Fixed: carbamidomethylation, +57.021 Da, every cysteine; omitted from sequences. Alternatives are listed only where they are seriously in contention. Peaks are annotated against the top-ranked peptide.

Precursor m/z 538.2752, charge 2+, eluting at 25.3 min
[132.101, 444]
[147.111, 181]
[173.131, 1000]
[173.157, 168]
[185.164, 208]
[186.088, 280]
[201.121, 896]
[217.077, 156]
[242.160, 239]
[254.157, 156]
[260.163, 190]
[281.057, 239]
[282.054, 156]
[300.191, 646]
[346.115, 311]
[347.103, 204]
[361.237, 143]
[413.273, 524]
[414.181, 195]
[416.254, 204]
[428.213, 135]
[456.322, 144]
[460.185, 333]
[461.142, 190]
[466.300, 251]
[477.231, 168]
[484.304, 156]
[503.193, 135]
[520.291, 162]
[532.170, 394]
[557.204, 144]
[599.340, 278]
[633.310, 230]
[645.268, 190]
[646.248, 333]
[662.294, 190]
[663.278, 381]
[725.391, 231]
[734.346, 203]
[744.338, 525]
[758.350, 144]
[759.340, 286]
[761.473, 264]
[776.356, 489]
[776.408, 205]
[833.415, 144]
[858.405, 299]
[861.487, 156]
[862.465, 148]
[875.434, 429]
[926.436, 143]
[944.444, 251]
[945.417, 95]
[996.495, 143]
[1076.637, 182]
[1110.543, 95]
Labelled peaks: 132.10: y1, 173.13: a2, 186.09: GQ internal, 201.12: b2, 260.16: y2, 300.19: b3, 346.12: CGQ internal, 347.10: ADC internal, 413.27: b4, 460.19: y4-NH3, 461.14: DCGQ internal, 466.30: b5-H2O, 484.30: b5, 599.34: b6, 645.27: y6-H2O, 646.25: y6-NH3, 663.28: y6, 758.35: y7-H2O, 759.34: y7-NH3, 776.36: y7, 858.41: y8-NH3, 875.43: y8, 926.44: b9-H2O, 944.44: b9
Suggested sequence: TVVIADCGQL
Confidence in the match: very strong, 99%
Lower-ranked matches: none in contention
Share of listed intensity explained: 58%
Bond coverage: 7 of 9
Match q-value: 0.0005

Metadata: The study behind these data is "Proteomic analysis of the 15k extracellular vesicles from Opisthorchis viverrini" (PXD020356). The sample derives from Opisthorchis viverrini. Sample details: material: extracellular vesicles pelleting at 15,000 g (microvesicles); extract: EV cargo (luminal) proteins. For digestion, trypsin was used. Source instrument: TripleTOF 6600.